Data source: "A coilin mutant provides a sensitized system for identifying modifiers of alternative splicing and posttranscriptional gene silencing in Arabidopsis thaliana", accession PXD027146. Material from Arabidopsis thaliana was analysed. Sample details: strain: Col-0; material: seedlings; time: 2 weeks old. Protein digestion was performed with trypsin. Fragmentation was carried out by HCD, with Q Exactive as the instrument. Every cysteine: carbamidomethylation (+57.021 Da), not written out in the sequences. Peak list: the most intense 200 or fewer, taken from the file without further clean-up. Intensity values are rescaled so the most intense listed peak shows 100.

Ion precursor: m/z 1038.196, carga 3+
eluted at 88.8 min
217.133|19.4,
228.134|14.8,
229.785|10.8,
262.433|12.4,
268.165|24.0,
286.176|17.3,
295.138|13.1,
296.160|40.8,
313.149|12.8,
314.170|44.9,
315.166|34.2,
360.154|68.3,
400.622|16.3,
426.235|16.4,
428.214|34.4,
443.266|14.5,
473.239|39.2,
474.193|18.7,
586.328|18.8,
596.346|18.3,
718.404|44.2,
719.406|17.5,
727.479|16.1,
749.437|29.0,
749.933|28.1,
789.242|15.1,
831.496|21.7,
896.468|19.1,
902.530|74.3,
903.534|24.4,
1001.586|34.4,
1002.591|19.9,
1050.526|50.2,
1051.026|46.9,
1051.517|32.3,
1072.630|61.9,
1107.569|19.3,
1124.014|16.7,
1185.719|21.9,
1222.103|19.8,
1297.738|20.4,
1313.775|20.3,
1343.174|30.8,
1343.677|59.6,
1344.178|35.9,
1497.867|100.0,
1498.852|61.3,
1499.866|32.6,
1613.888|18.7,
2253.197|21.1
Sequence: (ac)-ASLNPFDLLGDDAEDPSQLAVALSQKVEK [probable]
Chemical formula: C136H218N34O49
Monoisotopic mass: 3111.5612 Da
Intensity explained: 70%
From protein: RGG repeats nuclear RNA binding protein C (RGGC, Q9LVT8)
Species: Arabidopsis thaliana
Fragment matches:
718.40 → y6+
831.50 → y7+
902.53 → y8+
1001.59 → y9+
1072.63 → y10+
1185.72 → y11+
1313.78 → y12+
1497.87 → y14+
749.44 → y14++
1050.53 → y20++
1343.17 → y25++
314.17 → b3+
428.21 → b4+
296.16 → b3-H2O+
286.18 → a3+
228.13 → int. LN
295.14 → int. PSQ-H2O
313.15 → int. PSQ
315.17 → int. SLN
360.15 → int. PFD
426.24 → int. PSQL
473.24 → int. PFDL
719.41 → y6+ isotope
749.93 → y14++ isotope
903.53 → y8+ isotope
1002.59 → y9+ isotope
1051.03 → y20++ isotope
1343.68 → y25++ isotope
1344.18 → y25++ 2nd isotope